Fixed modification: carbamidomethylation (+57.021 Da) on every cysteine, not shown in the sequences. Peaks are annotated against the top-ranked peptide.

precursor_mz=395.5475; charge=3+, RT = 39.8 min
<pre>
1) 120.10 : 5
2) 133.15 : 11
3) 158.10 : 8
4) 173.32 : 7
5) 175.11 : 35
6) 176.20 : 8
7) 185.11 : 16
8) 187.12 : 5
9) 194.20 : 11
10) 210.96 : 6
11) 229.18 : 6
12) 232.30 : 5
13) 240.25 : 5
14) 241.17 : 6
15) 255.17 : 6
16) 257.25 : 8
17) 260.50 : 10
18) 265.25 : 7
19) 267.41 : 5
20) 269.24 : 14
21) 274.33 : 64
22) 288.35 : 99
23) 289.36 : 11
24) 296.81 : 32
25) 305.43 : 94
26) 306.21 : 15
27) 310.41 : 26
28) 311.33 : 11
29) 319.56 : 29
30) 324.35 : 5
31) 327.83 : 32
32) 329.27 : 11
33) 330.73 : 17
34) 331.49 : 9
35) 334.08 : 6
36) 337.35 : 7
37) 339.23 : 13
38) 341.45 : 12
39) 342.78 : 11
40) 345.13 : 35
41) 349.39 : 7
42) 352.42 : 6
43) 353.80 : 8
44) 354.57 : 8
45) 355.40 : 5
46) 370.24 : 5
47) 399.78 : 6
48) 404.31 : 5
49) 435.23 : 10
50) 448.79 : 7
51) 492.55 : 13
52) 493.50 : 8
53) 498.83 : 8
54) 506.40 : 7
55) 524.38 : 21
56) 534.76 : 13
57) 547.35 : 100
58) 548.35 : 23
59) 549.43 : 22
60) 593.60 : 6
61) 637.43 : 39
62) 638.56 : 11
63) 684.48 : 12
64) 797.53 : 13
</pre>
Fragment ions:
  175.11 y1 +R
  288.35 b3 +ISS
  524.38 b5 +VH
  637.43 b6 +L
  319.56 b6^2+
  797.53 b7 +C
  158.10 y1-NH3
  310.41 b6-H2O^2+
  173.32 a2
  638.56 b6 13C
Putative peptide: ISSVHLCGRR
Estimated confidence: 0.70

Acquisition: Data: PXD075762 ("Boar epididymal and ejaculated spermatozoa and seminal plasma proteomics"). The origin of the sample is Sus scrofa domesticus. Recorded for this sample: strain: Pietrain; material: epididymal spermatozoa; health: mature fertile; fraction: gel band 15; extract: SDS extraction, SDS-PAGE in-gel tryptic digest. Proteins were digested with trypsin. These are CID spectra acquired on LTQ Orbitrap Velos. Fragment tolerance: 0.5 m/z.